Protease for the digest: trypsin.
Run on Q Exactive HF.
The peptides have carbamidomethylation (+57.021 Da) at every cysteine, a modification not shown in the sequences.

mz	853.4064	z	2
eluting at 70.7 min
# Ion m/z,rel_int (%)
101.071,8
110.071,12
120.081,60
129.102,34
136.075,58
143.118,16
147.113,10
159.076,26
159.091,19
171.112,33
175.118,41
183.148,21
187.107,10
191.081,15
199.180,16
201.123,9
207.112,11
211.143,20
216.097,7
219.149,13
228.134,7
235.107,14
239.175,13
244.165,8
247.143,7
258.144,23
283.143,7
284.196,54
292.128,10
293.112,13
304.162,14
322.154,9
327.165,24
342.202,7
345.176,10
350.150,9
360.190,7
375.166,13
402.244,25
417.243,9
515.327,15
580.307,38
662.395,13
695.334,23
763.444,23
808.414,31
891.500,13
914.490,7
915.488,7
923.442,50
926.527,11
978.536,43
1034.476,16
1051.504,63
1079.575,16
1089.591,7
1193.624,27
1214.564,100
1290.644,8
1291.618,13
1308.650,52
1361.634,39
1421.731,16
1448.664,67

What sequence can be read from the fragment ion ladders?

From precursor m/z 853.4064 and charge 2+, the neutral mass comes to 1704.798 Da.

With water plus a proton (19.018) as the starting point, the y ladder from the C-terminus reads:
y1 175.118: +156.100 = R
y2 304.162: +129.044 = E
y3 417.243: +113.081 = L/I
y4 580.307: +163.064 = Y
y5 695.334: +115.027 = D
y6 808.414: +113.080 = L/I
y7 923.442: +115.028 = D
y8 1051.504: +128.062 = Q
y9 1214.564: +163.060 = Y
y10 1361.634: +147.070 = F
y11 1448.664: +87.030 = S
From the end of the y ladder to the whole peptide (MH+): 257.14 = a gap (could be E + K, or R + T, in either order)

b-ion series, N-terminus onward, starting at 1.007 (a proton):
b2 159.076: +158.069 = a gap (could be A + S, or G + T, in either order)
b3 258.144: +99.068 = V
b4 345.176: +87.032 = S

The steps fix <gap 158.069>VSFYQDLDYLER, where a mass stands for residues that they leave open. Read L as L or I.

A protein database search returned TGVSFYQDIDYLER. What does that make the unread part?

TG accounts for the 158.069 gap (calc. 158.069).
Its calculated mass is 1704.800 Da, and the precursor gives 1704.798.

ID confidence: near certain
Peak labels: 101.071 (imm. Q) | 120.081 (imm. F) | 136.075 (imm. Y) | 159.076 (b2) | 175.118 (y1) | 187.107 (int VS) | 207.112 (int SF-CO) | 235.107 (int SF) | 258.144 (b3) | 292.128 (int YQ) | 304.162 (y2) | 327.165 (b4-H2O) | 345.176 (b4) | 417.243 (y3) | 580.307 (y4) | 695.334 (y5) | 808.414 (y6) | 923.442 (y7) | 1034.476 (y8-NH3) | 1051.504 (y8) | 1214.564 (y9) | 1361.634 (y10) | 1448.664 (y11)